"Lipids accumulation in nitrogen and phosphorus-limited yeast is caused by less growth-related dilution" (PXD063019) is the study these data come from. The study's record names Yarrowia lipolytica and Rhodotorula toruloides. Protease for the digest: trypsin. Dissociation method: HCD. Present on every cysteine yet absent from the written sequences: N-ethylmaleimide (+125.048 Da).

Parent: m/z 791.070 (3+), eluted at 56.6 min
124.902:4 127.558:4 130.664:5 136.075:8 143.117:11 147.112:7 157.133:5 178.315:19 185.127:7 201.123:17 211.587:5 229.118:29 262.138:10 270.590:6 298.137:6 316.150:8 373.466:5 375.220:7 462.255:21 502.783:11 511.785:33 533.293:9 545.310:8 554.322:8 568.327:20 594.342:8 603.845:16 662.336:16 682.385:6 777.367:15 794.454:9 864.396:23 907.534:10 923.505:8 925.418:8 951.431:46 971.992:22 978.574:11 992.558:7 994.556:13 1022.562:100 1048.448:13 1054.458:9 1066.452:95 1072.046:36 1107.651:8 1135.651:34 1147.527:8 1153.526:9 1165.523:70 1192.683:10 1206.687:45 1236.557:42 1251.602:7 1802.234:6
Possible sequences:
  VESLPRPATAIAVDSSDEASLDK - firm, 99%
PTMs: none
Molecular formula: C100H167N27O39
Calculated mass: 2370.1914 Da
Bonds covered: 17 of 22
Observed mass: 2370.188 Da
Peptide ends: one end was not made by the enzyme
Residues the ladder does not order: V1-E2, P5-R6, P7-A10
Marked peaks: y_1 (147.112) | y_2 (262.138) | y_3 (375.220) | y_4 (462.255) | y_5 (533.293) | y_6 (662.336) | y_7 (777.367) | y_8 (864.396) | y_9 (951.431) | y_10 (1066.452) | y_11 (1165.523) | y_12 (1236.557) | y_19^2+ (971.992) | y_21^2+ (1072.046) | b_2 (229.118) | b_3 (316.150) | b_6 (682.385) | b_10 (1022.562) | b_10^2+ (511.785) | b_11 (1135.651) | b_11^2+ (568.327) | b_12 (1206.687) | b_12^2+ (603.845) | y_10-H2O (1048.448) | b_3-H2O (298.137) | b_10-H2O^2+ (502.783) | a_2 (201.123) | a_11 (1107.651) | AI-CO internal (157.133) | AI internal (185.127)